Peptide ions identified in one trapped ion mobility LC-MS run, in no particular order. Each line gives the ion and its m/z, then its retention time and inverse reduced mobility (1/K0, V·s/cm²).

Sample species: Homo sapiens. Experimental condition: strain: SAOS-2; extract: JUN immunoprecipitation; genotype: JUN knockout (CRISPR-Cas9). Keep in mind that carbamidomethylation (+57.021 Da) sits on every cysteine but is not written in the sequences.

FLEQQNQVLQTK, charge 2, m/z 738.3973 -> 1/K0 0.985, RT 34.7 min
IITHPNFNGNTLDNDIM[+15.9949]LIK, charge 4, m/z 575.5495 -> 1/K0 0.865, RT 67.5 min
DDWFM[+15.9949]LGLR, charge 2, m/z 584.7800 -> 1/K0 0.836, RT 73.2 min
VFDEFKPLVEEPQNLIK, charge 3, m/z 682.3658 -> 1/K0 0.835, RT 76.9 min
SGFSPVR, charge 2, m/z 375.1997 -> 1/K0 0.697, RT 16.7 min
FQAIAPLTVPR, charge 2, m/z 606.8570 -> 1/K0 0.857, RT 58.2 min